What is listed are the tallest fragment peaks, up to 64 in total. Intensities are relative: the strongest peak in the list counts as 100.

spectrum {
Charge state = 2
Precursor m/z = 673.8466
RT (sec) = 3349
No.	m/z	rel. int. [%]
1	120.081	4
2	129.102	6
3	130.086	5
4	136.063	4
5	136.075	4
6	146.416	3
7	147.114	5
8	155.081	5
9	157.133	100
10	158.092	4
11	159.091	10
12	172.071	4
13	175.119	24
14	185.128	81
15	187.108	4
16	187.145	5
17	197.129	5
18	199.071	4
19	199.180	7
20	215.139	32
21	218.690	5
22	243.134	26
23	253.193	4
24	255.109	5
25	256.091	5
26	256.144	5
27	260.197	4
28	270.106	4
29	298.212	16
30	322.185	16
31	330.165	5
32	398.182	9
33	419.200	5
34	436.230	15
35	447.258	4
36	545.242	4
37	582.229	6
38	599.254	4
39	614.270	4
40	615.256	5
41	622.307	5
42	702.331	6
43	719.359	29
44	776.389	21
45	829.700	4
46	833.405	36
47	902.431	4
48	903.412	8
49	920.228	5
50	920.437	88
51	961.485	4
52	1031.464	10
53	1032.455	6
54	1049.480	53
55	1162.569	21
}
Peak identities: y_1 (175.119); y_2 (322.185); y_3 (436.230); y_4 (622.307); y_5 (719.359); y_6 (776.389); y_7 (833.405); y_8 (920.437); y_9 (1049.480); y_10 (1162.569); b_2 (185.128); b_3 (298.212); y_1-NH3 (158.092); y_3-NH3 (419.200); y_5-NH3 (702.331); y_8-H2O (902.431); y_8-NH3 (903.412); y_9-H2O (1031.464); y_9-NH3 (1032.455); a_2 (157.133); internal-GP (155.081); internal-IE-CO (215.139); internal-IE (243.134); internal-IES (330.165); internal-PWN (398.182); imm. F (120.081); imm. W (159.091)
Sequence: AIIESGGPWNFR
Confidence in the match: 99%
Also possible: n/a
PTMs: none; Molecular formula: C62H91N17O17; Share of listed intensity explained: 83%; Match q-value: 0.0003; Order not shown by the fragments: A1-I2

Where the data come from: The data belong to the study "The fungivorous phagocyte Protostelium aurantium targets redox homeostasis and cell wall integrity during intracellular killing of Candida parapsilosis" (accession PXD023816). The study's record names Lodderomyces parapsilosis and Planoprotostelium fungivorum. Conditions of this sample: material: amoeba trophozoite cytoplasmic granules; medium: 2 mM phosphate buffer with Candida parapsilosis as food; extract: 2% acetic acid extract of membrane pellet, 10 kDa concentrated. Protein cleavage by trypsin. The data come from Q Exactive HF.